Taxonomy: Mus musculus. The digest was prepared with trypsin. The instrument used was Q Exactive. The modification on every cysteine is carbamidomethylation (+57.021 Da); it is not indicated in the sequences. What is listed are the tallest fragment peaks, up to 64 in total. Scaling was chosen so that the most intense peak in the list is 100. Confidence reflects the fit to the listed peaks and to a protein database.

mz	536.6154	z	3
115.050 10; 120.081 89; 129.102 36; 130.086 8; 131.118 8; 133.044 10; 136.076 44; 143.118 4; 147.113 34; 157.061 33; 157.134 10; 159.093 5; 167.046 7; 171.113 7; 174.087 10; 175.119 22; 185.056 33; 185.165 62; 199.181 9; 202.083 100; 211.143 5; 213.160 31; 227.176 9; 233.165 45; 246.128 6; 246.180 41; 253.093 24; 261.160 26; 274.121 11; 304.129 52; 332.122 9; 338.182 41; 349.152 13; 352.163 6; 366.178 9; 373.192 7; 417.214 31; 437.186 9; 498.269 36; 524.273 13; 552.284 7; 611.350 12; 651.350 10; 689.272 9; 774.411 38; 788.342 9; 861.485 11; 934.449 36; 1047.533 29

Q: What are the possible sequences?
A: SNFLVLCYLHDVK
Confidence: high

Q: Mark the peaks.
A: 202.083 (b2), 120.081 (immonium F), 185.165 (int. LV-CO), 233.165 (int. FL-CO), 136.076 (immonium Y), 246.180 (y2), 774.411 (y6), 934.449 (y7), 498.269 (y4), 129.102 (y1-H2O), 147.113 (y1), 185.056 (b2-NH3), 213.160 (int. LV), 1047.533 (y8), 261.160 (int. FL), 253.093 (int. HD), 524.273 (y8(2+)), 349.152 (b3), 611.350 (y5), 274.121 (int. LC), 174.087 (a2), 133.044 (immonium C(cam)), 437.186 (int. LCY), 332.122 (b3-NH3), 366.178 (int. LHD), 130.086 (y1-NH3), 373.192 (int. VLC), 246.128 (int. LC-CO), 352.163 (int. HDV)

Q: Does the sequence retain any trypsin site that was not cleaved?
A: Zero.

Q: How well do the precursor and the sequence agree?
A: Expected m/z 536.6132; deviation +4.1 ppm.

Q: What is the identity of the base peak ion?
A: It is b2 at m/z 202.083: the first 2 residues (SN), charge 1+.

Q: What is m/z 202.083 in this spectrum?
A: The signal at m/z 202.083 corresponds to b2, namely the first 2 residues (SN), charge 1+.